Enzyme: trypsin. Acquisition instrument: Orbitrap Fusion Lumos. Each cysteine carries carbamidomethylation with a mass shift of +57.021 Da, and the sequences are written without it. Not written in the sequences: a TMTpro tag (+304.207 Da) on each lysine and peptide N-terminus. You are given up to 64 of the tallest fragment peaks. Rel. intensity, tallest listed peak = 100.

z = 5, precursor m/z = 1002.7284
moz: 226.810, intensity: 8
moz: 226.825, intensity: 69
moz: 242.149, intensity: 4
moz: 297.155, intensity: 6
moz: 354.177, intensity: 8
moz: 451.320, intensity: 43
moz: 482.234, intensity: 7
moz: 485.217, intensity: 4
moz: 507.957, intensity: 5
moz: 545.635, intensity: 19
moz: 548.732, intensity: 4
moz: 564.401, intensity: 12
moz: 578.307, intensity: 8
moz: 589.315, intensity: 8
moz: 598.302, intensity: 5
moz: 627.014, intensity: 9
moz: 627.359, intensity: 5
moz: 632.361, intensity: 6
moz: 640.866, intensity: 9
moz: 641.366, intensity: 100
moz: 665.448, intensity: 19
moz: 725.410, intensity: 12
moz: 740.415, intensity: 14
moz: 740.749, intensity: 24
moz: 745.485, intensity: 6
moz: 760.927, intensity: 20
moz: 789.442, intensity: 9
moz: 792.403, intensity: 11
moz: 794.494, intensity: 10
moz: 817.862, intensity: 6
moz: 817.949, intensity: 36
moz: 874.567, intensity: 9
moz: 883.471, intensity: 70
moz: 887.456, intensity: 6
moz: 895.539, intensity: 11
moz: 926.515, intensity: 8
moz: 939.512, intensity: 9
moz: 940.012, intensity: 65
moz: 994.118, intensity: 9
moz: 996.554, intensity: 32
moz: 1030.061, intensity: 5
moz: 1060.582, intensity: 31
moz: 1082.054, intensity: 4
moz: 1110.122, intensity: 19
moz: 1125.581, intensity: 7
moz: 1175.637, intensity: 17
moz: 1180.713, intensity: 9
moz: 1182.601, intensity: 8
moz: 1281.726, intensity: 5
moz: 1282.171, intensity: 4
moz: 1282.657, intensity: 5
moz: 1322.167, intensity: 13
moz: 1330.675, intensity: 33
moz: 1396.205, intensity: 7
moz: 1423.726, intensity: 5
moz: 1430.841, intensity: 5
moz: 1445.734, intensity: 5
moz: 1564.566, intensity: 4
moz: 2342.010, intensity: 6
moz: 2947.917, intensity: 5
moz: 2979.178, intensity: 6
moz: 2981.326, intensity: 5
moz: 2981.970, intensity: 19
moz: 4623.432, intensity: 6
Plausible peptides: {"TGDVDGKPAAGGMLLQVMPAQNAQQDDFDHLATLTETIK": "almost certain, 99%"}
PTMs: only the fixed ones
Elemental formula: C199[13C]21H357N51[15N]6O70S2
Mass error: -0.8 ppm
Bonds covered: 22 of 38
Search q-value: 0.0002
Labelled peaks: 641.366 is b7++, 883.471 is b13++, 940.012 is b14++, 451.320 is y1+, 817.949 is b12++, 1330.675 is y21++, 996.554 is b15++, 1060.582 is b16++, 760.927 is b10++, 665.448 is y3+, 1110.122 is b17++, 1175.637 is b18++, 1322.167 is y21-NH3++, 725.410 is b9++, 564.401 is y2+, 895.539 is y5+, 792.403 is b5+, 794.494 is y4+, 789.442 is b11++, 1180.713 is y8+, 354.177 is PAAGG internal, 578.307 is b3+, 1182.601 is y18++, 1396.205 is y22++, 1125.581 is y17++, 482.234 is PAQNA internal, 632.361 is b7-H2O++, 887.456 is y21+++, 297.155 is PAQ internal, 1430.841 is y10+, 1281.726 is b7+, 1445.734 is y23++, 485.217 is PAAGGM internal, 242.149 is LQ internal